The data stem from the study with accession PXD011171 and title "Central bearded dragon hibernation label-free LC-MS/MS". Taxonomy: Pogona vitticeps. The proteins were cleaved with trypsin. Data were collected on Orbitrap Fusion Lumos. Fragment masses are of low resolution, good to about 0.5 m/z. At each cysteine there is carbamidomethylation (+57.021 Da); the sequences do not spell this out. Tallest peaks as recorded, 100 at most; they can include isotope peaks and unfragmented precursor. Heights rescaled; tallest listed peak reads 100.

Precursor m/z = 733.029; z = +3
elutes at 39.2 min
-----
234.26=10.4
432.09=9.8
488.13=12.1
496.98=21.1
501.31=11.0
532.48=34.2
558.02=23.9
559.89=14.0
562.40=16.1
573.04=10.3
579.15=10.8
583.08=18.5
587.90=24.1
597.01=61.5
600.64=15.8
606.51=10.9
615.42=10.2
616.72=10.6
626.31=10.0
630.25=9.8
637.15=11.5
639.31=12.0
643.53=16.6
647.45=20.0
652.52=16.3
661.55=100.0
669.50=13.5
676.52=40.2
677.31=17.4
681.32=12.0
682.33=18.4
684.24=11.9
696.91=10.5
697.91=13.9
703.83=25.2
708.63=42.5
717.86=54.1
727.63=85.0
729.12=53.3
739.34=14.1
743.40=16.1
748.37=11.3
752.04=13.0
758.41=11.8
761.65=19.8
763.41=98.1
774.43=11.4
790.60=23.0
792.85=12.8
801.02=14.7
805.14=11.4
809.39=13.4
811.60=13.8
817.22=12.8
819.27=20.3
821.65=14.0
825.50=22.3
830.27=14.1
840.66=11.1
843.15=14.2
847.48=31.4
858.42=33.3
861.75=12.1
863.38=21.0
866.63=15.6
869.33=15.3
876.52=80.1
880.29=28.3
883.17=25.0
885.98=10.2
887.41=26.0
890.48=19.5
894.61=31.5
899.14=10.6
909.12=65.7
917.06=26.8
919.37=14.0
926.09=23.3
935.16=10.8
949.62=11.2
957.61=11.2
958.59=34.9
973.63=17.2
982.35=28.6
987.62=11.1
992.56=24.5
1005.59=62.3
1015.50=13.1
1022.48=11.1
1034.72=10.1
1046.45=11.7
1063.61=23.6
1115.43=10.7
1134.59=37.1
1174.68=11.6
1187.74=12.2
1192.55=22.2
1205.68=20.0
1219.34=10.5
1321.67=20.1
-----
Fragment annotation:
234.26  y2 +SK
562.40  y5 +TNL
676.52  y6 +N
763.41  y7 +S
876.52  y8 +L
1005.59  y9 +E
1134.59  y10 +E
1205.68  y11 +A
647.45  b5
992.56  b8 +SEE
496.98  b8++
532.48  b9++ +A
1192.55  b10 +E
597.01  b10++
1321.67  b11 +E
661.55  b11++
717.86  b12++ +L
761.65  b13++ +S
926.09  b16++ +NTN
501.31  b4-H2O
1063.61  b9 or y18++
Proposed peptides:
1. AYKRQSEEAEELSNTNLSK (99%)
Modifications: none
Formula: C91H149N27O36
Monoisotopic mass: 2196.0659 Da
Bonds covered: 10 of 18
Observed mass: 2196.065 Da